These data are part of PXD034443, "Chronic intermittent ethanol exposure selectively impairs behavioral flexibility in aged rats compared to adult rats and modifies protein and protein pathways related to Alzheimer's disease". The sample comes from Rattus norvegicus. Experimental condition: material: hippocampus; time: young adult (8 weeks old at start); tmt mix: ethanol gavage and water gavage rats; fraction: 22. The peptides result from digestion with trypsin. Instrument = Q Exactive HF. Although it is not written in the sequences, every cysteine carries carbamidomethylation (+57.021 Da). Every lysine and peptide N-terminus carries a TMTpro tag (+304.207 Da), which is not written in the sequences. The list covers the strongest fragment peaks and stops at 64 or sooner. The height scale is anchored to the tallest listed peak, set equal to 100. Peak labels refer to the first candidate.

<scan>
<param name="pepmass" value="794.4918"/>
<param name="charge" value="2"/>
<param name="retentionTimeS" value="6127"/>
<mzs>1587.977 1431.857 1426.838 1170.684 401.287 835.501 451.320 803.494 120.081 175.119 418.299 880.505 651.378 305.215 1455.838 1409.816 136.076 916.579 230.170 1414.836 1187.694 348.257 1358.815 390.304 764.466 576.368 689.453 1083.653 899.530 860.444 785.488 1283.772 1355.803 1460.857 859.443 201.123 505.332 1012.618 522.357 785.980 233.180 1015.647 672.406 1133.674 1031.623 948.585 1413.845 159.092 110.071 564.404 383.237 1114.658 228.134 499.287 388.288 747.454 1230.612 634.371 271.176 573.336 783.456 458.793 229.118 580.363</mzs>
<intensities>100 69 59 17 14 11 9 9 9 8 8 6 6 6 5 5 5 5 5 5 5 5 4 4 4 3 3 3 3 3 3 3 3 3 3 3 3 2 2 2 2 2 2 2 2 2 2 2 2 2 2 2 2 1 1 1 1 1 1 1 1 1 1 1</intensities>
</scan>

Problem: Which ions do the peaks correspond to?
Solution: 1587.977: parent, 1170.684: y11, 401.287: y3, 803.494: b5, 175.119: y1, 418.299: b1, 305.215: cleaved tag, 916.579: b6, 1187.694: b9, 390.304: a1, 576.368: b3, 689.453: b4, 1083.653: y10, 899.530: y8, 785.488: y7, 505.332: b2, 1012.618: y9, 785.980: parent-17(2+), 1015.647: b7, 672.406: y6, 499.287: y4-17, 271.176: y2-17, 573.336: y5

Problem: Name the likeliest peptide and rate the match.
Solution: ISALNIVGDLLR (0.99)

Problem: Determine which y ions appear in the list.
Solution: y1, y3, y5, y6, y7, y8, y9, y10 and y11.

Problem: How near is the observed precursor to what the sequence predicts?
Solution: We calculate m/z 794.4913, so the error is +0.6 ppm.

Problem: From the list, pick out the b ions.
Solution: b1, b2, b3, b4, b5, b6, b7 and b9.